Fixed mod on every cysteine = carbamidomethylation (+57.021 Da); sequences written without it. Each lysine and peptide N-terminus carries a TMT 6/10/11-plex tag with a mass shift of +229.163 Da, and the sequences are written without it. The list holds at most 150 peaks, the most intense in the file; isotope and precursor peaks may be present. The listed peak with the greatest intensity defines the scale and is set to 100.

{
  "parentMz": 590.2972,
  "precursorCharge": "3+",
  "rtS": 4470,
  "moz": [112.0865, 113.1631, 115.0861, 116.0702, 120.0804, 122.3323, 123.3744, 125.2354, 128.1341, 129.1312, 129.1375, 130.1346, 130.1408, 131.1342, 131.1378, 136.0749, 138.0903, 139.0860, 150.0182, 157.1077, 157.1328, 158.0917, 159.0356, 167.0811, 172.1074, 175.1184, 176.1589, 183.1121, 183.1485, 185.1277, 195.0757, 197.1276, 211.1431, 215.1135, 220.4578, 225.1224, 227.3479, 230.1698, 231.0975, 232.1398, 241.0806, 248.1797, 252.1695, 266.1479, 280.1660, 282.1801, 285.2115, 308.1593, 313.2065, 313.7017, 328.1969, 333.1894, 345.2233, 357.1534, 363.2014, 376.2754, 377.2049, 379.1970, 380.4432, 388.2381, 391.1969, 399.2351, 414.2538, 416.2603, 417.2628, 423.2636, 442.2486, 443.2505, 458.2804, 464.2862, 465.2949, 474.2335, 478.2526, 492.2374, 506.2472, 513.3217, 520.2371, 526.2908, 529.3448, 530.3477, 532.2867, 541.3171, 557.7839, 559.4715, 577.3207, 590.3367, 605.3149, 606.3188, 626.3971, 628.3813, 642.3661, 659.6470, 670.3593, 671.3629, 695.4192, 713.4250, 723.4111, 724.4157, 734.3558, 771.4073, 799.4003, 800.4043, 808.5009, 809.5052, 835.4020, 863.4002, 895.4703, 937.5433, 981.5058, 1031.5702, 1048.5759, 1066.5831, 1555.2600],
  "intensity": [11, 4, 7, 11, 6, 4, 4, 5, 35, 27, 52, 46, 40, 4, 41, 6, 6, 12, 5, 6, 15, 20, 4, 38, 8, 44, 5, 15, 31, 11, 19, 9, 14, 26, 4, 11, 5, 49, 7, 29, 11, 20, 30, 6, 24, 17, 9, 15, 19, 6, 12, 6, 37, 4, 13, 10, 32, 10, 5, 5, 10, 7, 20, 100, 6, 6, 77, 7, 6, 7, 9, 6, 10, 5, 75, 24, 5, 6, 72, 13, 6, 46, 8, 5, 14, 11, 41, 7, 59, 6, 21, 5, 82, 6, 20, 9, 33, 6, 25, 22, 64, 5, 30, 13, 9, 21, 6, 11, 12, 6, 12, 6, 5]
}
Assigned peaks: 416.26 -> y4, 670.36 -> b4-CH4SO, 442.25 -> b2-CH4SO, 506.25 -> b2, 529.34 -> y5, 799.40 -> b5-CH4SO, 626.40 -> y6, 129.14 -> reporter, 230.17 -> tag ion, 130.13 -> reporter, 541.32 -> b3-CH4SO, 175.12 -> y1, 605.31 -> b3, 131.14 -> reporter, 130.14 -> reporter, 345.22 -> y3, 128.13 -> reporter, 377.20 -> b1, 808.50 -> y8-H3PO4, 232.14 -> y2, 129.13 -> reporter, 215.11 -> y2-NH3, 734.36 -> b4, 863.40 -> b5, 695.42 -> y7-H3PO4, 158.09 -> y1-NH3, 282.18 -> int(PLA), 577.32 -> a3, 530.35 -> y5 isotope, 809.51 -> y8-H3PO4 isotope, 328.20 -> y3-NH3, 112.09 -> Imm-R-NH3, 937.54 -> y9-H3PO4, 478.25 -> a2, 835.40 -> a5, 606.32 -> b3 isotope, 443.25 -> b2-CH4SO isotope, 399.24 -> y4-NH3, 313.70 -> y6++, 1066.58 -> y10-H3PO4, 417.26 -> y4 isotope, 671.36 -> b4-CH4SO isotope, 157.11 -> y1-H2O, 800.40 -> b5-CH4SO isotope, 131.13 -> reporter
Suggested sequence: M[+15.9949]EVEELS[+79.9663]PLALGR
Estimated confidence: 99%
Other contenders: none in contention
Monoisotopic mass: 1767.8681 Da
Precursor mass error: +0.9 ppm
Intensity explained: 65%
Neutral mass: 1767.870 Da
Order not shown by the fragments: L6-S7

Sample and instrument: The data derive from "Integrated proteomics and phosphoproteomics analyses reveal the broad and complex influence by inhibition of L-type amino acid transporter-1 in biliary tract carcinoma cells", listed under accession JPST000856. The sample was prepared from Homo sapiens. Sample details: strain: KKU-100; material: biliary tract cancer cells; extract: IMAC phosphopeptide enrichment. Digest: trypsin. What were the spectra measured on? Q Exactive.